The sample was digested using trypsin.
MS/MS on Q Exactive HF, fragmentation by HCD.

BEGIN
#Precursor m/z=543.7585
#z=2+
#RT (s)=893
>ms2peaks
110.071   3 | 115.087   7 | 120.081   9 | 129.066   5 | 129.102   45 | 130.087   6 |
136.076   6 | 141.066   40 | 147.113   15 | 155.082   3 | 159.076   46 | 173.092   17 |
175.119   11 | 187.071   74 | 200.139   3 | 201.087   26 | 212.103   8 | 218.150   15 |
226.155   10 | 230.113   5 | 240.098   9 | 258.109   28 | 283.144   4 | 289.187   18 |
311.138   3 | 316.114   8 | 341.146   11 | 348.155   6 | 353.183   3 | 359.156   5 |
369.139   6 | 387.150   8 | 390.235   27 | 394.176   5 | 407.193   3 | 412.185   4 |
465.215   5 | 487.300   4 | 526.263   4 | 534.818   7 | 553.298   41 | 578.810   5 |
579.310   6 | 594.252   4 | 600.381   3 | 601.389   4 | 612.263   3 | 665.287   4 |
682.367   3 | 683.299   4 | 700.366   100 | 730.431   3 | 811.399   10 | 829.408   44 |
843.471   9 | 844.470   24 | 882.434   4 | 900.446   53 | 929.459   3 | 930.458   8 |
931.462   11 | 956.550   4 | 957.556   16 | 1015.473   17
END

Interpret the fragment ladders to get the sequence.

The precursor at m/z 543.7585, charge 2+, has a neutral mass of 1085.502 Da.

y series read C-terminus first; origin at water plus a proton (19.018):
y1 147.113: +128.095 = K
y2 218.150: +71.037 = A
y3 289.187: +71.037 = A
y4 390.235: +101.048 = T
y5 553.298: +163.063 = Y
y6 700.366: +147.068 = F
y7 829.408: +129.042 = E
y8 900.446: +71.038 = A
y9 1015.473: +115.027 = D
MH+ minus the last y ion: 71.04 = A

b series, read from the N-terminus, starting from a proton (1.007):
b? 187.071: +186.064 = a gap that fits W, or A + D, or E + G (order open)
b? 258.109: +71.038 = A
b? 387.150: +129.041 = E

With a calculated mass of 1085.503 Da, ADAEFYTAAK is the matched peptide.

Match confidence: 0.99
Peak labels:
120.081 → imm(F)
129.102 → y1-H2O
130.087 → y1-NH3
136.076 → imm(Y)
147.113 → y1
155.082 → internal TA-H2O
159.076 → a2
173.092 → internal TA
187.071 → b2
200.139 → y2-H2O
201.087 → internal AE
218.150 → y2
230.113 → a3
240.098 → b3-H2O
258.109 → b3
283.144 → internal FY-CO
289.187 → y3
311.138 → internal FY
316.114 → internal DAE
348.155 → internal AEF
359.156 → a4
369.139 → b4-H2O
387.150 → b4
390.235 → y4
394.176 → internal FYT-H2O
407.193 → internal YTAA
412.185 → internal FYT
553.298 → y5
700.366 → y6
811.399 → y7-H2O
829.408 → y7
882.434 → y8-H2O
900.446 → y8
1015.473 → y9
Likely interfering peptide: KLNEILQAR/2 at m/z 542.83, with y1 175.119, y4 487.300, y5 600.381, y7 843.471, y8 956.550